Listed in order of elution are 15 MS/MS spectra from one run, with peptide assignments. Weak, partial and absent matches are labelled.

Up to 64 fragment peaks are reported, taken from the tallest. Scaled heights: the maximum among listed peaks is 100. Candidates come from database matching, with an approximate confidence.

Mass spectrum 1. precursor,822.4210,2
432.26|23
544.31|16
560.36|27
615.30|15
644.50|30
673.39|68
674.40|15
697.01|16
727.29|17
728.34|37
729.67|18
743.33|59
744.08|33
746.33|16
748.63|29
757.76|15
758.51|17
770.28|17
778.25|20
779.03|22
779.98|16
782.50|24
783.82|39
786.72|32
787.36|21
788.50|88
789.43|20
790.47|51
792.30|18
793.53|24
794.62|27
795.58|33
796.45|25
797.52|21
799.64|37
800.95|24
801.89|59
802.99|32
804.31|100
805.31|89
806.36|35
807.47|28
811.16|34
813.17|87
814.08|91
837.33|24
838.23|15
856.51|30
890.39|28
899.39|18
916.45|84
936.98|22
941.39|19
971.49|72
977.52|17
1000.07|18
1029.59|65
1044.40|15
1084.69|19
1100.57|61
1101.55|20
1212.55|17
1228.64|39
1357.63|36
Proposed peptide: ASKEQALQDLQQER (very strong, 99%)
Explained peaks:
mz,ion
432.26,y(3)
544.31,b(5)
560.36,y(4)
615.30,b(6)
673.39,y(5)
674.40,y(5) iso1
728.34,b(7)
743.33,y(12) 2+
788.50,y(6)
789.43,y(6) iso1
813.17,precursor-H2O 2+
856.51,b(8)
899.39,y(7)-NH3
916.45,y(7)
971.49,b(9)
1029.59,y(8)
1084.69,b(10)
1100.57,y(9)
1101.55,y(9) iso1
1212.55,b(11)
1228.64,y(10)
1357.63,y(11)

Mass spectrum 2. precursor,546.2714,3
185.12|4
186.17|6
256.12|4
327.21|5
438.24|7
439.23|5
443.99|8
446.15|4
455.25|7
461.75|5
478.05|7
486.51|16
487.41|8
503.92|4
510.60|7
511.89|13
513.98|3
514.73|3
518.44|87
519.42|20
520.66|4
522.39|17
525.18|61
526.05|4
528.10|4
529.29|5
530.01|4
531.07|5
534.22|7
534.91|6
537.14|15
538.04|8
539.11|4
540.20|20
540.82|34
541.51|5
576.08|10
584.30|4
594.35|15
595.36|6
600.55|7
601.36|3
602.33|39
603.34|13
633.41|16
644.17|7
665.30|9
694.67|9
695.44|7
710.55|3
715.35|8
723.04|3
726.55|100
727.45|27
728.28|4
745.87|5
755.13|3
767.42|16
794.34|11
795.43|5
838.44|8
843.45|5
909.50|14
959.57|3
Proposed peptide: GKWDDLKEAGVSGM(ox)K (very strong, 99%)
Explained peaks:
mz,ion
186.17,b(2)
438.24,y(4)
461.75,y(9) 2+
486.51,b(8) 2+
518.44,y(10) 2+
522.39,b(9) 2+
537.14,y(5)
576.08,y(11) 2+
584.30,b(5)-H2O
594.35,y(6)
595.36,y(6) iso1
600.55,b(11) 2+
602.33,b(5)
603.34,b(5) iso1
633.41,y(12) 2+
665.30,y(7)
715.35,b(6)
726.55,y(13) 2+
745.87,b(14) 2+
794.34,y(8)
795.43,y(8) iso1
843.45,b(7)

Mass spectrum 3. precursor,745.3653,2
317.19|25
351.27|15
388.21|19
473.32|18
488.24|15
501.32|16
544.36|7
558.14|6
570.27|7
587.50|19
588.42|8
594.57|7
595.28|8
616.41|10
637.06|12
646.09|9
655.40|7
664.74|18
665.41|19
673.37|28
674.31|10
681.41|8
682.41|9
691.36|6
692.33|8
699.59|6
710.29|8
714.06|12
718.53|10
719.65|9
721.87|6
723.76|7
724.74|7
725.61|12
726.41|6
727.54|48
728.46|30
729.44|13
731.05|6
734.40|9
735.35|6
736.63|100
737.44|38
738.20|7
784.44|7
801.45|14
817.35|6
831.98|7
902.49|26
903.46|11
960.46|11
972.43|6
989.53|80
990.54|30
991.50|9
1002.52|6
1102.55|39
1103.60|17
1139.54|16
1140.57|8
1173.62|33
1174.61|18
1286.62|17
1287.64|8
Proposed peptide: C(cam)GVALSTQGGAHFGK (very strong, 99%)
Explained peaks:
mz,ion
317.19,b(3)
351.27,y(3)
388.21,b(4)
473.32,a(5)
488.24,y(4)
501.32,b(5)
570.27,b(6)-H2O
587.50,y(12) 2+
616.41,y(6)
637.06,y(13) 2+
655.40,y(7)-H2O
665.41,y(14) 2+
673.37,y(7)
674.31,y(7) iso1
736.63,precursor-H2O 2+
784.44,y(8)-NH3
801.45,y(8)
817.35,b(8)
902.49,y(9)
903.46,y(9) iso1
972.43,y(10)-NH3
989.53,y(10)
990.54,y(10) iso1
1002.52,b(11)
1102.55,y(11)
1103.60,y(11) iso1
1139.54,b(12)
1140.57,b(12) iso1
1173.62,y(12)
1174.61,y(12) iso1
1286.62,b(13)
1287.64,b(13) iso1

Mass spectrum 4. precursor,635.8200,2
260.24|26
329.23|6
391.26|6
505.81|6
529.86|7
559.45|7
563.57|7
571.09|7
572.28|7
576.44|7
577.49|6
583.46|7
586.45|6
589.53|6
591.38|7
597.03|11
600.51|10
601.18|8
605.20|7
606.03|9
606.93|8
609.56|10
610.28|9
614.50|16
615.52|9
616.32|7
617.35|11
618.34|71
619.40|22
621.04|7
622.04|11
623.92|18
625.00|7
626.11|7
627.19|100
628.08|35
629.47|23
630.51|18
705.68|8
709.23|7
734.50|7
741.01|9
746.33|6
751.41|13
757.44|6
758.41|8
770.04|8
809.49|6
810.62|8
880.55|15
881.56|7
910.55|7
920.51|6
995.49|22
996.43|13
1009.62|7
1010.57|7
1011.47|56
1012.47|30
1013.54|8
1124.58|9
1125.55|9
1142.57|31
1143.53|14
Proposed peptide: KFDEFQTDLK (very strong, 99%)
Explained peaks:
mz,ion
260.24,y(2)
391.26,b(3)
586.45,y(5)-H2O
627.19,precursor-H2O 2+
734.50,y(6)-NH3
751.41,y(6)
880.55,y(7)
881.56,y(7) iso1
995.49,y(8)
996.43,y(8) iso1
1011.47,b(8)
1012.47,b(8) iso1
1124.58,b(9)
1125.55,y(9)-NH3
1142.57,y(9)
1143.53,y(9) iso1

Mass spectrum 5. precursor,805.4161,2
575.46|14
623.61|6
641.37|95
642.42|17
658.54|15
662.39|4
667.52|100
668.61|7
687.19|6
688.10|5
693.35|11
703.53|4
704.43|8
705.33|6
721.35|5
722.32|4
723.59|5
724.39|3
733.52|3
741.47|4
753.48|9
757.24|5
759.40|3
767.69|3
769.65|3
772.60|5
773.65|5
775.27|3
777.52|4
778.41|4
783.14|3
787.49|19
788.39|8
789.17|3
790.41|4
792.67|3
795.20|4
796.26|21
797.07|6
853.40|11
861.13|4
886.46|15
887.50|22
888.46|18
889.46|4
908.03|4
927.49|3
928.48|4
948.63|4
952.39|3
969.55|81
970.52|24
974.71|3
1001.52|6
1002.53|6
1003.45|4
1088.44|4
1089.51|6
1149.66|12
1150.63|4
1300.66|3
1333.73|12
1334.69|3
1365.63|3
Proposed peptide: YLPSPAKPDPSFYK (strong, 90%)
Explained peaks:
mz,ion
575.46,y(10) 2+
641.37,y(5)
642.42,y(5) iso1
658.54,y(12)-H2O 2+
667.52,y(12) 2+
796.26,precursor-H2O 2+
853.40,y(7)
969.55,b(9)
970.52,b(9) iso1
1149.66,y(10)
1150.63,y(10) iso1
1300.66,b(12)
1333.73,y(12)
1334.69,y(12) iso1

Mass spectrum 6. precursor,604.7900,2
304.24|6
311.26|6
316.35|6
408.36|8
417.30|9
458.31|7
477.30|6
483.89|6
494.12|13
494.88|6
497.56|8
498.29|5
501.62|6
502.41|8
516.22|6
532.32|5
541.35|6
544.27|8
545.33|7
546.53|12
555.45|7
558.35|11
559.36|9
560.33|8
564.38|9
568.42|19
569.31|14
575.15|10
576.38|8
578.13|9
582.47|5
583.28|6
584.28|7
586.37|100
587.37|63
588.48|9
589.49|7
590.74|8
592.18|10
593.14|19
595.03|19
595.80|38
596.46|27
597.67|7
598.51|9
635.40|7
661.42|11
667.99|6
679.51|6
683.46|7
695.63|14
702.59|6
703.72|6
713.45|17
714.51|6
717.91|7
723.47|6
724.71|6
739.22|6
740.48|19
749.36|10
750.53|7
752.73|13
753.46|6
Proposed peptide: VDNMNAFIER (strong, 90%)
Explained peaks:
mz,ion
304.24,y(2)
311.26,b(3)-H2O
417.30,y(3)
564.38,y(4)
595.80,precursor-H2O 2+
635.40,y(5)
749.36,y(6)

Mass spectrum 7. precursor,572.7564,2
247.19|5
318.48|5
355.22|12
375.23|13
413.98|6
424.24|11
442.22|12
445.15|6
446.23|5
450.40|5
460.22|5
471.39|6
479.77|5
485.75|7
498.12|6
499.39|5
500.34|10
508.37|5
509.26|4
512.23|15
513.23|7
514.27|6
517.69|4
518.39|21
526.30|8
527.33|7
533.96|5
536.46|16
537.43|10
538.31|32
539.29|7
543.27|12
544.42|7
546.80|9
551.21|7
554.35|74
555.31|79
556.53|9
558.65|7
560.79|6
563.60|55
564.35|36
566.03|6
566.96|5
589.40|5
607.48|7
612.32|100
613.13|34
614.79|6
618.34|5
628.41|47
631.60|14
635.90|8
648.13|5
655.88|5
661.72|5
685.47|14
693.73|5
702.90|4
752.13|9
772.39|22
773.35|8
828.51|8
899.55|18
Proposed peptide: EGWSFYNNK (very strong, 99%)
Explained peaks:
mz,ion
355.22,b(3)-H2O
375.23,y(3)
442.22,b(4)-H2O
460.22,b(4)
538.31,y(4)
539.29,y(4) iso1
563.60,precursor-H2O 2+
589.40,b(5)-H2O
685.47,y(5)
772.39,y(6)
773.35,y(6) iso1

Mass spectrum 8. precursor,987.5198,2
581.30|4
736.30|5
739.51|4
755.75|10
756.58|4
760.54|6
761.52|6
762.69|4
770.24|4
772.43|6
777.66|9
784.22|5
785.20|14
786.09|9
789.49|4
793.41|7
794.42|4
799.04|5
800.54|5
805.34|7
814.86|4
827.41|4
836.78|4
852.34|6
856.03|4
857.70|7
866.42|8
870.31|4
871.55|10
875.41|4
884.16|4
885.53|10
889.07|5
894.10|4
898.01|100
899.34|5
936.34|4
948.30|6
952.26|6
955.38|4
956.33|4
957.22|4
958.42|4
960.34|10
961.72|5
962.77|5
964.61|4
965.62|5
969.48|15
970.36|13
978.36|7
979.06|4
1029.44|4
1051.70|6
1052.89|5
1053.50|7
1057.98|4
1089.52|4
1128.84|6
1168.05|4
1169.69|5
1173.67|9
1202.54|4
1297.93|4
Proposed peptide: LELSSM(ox)QGQVIQAQNALK (strong, 90%)
Explained peaks:
mz,ion
772.43,y(7)
805.34,b(7)
866.42,y(16) 2+
885.53,y(8)
1089.52,b(10)
1169.69,y(11)
1202.54,b(11)

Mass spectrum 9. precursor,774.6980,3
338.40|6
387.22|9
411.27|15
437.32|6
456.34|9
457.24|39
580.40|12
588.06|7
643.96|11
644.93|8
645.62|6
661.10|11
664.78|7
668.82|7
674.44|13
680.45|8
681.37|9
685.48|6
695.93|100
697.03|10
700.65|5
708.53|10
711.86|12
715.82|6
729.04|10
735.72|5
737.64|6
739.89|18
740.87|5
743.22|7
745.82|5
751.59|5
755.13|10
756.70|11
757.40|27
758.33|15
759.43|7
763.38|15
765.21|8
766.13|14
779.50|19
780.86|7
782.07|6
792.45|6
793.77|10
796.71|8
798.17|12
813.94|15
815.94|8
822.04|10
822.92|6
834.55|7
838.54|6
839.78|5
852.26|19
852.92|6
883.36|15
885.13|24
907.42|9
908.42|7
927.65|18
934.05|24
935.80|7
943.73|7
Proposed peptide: EC(cam)NQLRQEVEENLNEVYR (strong, 90%)
Explained peaks:
mz,ion
437.32,y(3)
643.96,b(10) 2+
680.45,y(5)
708.53,b(11) 2+
765.21,b(12) 2+
822.04,b(13) 2+
907.42,y(7)

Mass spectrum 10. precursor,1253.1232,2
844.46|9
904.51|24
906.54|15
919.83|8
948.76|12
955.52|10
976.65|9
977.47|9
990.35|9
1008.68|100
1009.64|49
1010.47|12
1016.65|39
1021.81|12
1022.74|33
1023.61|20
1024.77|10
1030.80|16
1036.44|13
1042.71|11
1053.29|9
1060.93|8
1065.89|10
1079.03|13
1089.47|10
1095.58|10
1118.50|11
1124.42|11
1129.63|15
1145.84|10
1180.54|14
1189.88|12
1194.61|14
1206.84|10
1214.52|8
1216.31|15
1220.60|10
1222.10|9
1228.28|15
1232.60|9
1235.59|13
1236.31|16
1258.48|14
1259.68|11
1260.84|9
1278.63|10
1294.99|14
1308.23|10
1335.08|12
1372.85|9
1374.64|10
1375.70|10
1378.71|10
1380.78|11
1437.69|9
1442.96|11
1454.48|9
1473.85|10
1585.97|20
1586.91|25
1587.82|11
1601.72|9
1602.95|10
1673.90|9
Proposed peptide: TNLC(cam)EQSSPDDKLITILC(cam)QAAK (strong, 90%)
Explained peaks:
mz,ion
904.51,y(8)
1008.68,y(18) 2+
1585.97,y(14)
1601.72,b(14)

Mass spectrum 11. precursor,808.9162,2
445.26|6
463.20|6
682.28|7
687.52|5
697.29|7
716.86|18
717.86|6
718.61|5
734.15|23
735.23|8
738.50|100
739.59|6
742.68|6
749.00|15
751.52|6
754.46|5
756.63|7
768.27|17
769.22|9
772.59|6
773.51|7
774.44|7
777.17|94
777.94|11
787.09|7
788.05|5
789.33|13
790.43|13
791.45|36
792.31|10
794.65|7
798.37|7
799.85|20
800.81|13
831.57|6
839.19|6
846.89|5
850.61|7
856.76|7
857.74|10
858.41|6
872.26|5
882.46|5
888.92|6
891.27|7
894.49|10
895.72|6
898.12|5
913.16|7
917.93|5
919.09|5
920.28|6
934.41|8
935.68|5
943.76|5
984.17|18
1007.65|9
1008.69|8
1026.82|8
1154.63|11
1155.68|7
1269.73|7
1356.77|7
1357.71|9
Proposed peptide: M(ox)LSDFLTEELFKK (strong, 90%)
Explained peaks:
mz,ion
445.26,b(4)-H2O
463.20,b(4)
799.85,precursor-H2O 2+
894.49,y(7)
1007.65,y(8)
1154.63,y(9)
1155.68,y(9) iso1
1269.73,y(10)
1356.77,y(11)

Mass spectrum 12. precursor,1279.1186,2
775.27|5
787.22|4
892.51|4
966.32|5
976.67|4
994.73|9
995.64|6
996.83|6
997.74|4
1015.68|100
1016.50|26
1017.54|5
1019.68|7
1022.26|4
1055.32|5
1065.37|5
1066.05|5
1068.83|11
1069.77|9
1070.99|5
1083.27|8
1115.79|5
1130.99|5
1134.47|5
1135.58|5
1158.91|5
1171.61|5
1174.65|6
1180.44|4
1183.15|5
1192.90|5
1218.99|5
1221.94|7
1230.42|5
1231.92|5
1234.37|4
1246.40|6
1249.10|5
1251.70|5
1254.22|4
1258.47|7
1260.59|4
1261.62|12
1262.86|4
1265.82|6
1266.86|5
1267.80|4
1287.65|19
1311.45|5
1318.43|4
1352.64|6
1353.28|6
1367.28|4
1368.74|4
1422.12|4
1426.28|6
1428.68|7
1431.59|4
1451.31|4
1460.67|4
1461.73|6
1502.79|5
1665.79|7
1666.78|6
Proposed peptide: AEEVVPPAVYGFSQYVC(cam)DQTGLK (weak, 60%)
Explained peaks:
mz,ion
892.51,b(9)
1015.68,y(18) 2+
1428.68,y(12)-NH3
1502.79,y(13)
1665.79,y(14)
1666.78,y(14) iso1

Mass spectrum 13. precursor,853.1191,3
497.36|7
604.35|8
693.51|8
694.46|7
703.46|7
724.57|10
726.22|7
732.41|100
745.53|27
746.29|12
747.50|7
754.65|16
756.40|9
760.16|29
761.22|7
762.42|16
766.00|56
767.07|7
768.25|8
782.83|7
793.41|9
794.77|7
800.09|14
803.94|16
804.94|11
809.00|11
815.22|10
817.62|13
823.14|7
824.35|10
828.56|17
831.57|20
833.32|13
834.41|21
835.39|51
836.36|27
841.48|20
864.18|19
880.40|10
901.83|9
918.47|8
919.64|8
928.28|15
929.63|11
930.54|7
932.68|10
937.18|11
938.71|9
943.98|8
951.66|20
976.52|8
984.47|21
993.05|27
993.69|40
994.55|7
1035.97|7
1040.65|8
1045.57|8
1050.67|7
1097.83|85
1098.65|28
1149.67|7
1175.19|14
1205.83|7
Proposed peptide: DFTPELQASYQKVVAGVANALAHK (very strong, 99%)
Explained peaks:
mz,ion
724.57,y(7)
732.41,y(21) 3+
745.53,b(13)-H2O 2+
754.65,b(13) 2+
766.00,y(22) 3+
803.94,b(14) 2+
828.56,y(16) 2+
864.18,y(17) 2+
880.40,y(9)
928.28,y(18) 2+
951.66,y(10)
984.47,y(19) 2+
1045.57,b(20) 2+
1050.67,y(11)
1097.83,y(21) 2+
1149.67,y(12)

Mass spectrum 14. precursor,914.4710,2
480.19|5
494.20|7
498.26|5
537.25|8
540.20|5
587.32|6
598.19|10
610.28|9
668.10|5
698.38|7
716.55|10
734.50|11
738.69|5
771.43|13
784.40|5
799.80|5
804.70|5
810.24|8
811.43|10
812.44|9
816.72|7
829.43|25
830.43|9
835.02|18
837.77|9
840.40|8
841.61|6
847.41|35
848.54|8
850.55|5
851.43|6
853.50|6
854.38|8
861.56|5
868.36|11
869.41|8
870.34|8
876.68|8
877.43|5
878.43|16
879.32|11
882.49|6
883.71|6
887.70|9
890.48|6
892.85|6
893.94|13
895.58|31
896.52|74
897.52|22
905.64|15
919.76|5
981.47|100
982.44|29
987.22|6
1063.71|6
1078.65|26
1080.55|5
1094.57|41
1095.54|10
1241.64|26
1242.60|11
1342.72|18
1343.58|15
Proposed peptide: GDVTLTFLPLSFWGM(ox)K (strong, 90%)
Explained peaks:
mz,ion
537.25,y(4)
587.32,b(6)
734.50,b(7)
771.43,y(6)
829.43,b(8)-H2O
830.43,b(8)-H2O iso1
847.41,b(8)
848.54,b(8) iso1
905.64,precursor-H2O 2+
981.47,y(8)
982.44,y(8) iso1
1094.57,y(9)
1095.54,y(9) iso1
1241.64,y(10)
1242.60,y(10) iso1
1342.72,y(11)
1343.58,y(11) iso1

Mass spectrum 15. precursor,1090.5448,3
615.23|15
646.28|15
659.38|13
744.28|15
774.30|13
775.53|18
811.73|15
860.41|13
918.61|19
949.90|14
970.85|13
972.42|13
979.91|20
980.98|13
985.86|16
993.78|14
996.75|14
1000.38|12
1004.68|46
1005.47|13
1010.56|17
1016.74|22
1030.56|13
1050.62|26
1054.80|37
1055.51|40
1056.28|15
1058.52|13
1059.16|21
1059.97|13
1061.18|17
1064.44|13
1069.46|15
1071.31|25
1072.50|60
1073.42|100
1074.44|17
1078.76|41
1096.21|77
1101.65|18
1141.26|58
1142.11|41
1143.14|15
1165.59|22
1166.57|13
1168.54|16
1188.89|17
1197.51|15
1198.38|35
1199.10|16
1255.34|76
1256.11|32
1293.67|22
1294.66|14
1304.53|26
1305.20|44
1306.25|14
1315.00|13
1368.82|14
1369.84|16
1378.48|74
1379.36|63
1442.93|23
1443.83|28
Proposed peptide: QGSLEFVDITATGDDVSKIQDYLQELTGAR (very strong, 99%)
Explained peaks:
mz,ion
646.28,y(6)
774.30,y(7)
775.53,b(15) 2+
918.61,y(16) 2+
972.42,b(9)-NH3
1004.68,y(18) 2+
1050.62,y(9)
1055.51,y(19) 2+
1072.50,b(10)-H2O
1101.65,b(21)-H2O 2+
1141.26,y(21) 2+
1165.59,y(10)
1166.57,y(10) iso1
1197.51,y(22) 2+
1255.34,y(23) 2+
1293.67,y(11)
1294.66,y(11) iso1
1378.48,y(25) 2+
1442.93,y(26) 2+

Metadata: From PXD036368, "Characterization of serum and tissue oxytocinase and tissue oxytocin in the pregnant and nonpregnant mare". The sample was sourced from Equus caballus. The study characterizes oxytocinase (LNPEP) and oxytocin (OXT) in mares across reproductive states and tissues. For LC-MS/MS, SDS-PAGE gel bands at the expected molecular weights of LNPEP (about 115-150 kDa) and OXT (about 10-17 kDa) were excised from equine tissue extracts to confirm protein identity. Cleavage enzyme: trypsin. Mass spectrometer: Orbitrap Fusion. Fragment tolerance: 0.5 m/z.